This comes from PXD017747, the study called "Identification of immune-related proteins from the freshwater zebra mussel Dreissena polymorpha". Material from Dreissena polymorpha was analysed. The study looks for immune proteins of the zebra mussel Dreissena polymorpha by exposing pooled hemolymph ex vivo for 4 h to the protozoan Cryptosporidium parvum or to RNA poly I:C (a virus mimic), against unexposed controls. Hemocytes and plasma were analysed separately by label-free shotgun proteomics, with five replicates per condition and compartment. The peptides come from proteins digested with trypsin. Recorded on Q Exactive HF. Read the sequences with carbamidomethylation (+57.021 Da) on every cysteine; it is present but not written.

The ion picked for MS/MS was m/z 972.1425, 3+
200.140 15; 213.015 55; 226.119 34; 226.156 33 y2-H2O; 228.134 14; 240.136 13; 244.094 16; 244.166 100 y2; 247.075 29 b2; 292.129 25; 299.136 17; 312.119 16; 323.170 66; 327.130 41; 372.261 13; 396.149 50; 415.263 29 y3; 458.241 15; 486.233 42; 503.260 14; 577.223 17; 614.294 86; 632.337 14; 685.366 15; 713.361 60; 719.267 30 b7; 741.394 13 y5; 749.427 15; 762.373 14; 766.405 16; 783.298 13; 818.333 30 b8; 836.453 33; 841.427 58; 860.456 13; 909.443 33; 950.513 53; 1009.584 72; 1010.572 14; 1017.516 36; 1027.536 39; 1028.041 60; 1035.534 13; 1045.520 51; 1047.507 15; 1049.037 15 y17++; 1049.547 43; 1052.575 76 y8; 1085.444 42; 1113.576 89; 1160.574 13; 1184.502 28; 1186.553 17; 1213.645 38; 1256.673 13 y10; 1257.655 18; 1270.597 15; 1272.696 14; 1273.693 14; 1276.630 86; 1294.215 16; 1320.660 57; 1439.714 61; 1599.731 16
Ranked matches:
1) MDATANDVPPQYQVQGFPTIYYK[+43.0058]PK (0.25)
Observed mass: 2913.406 Da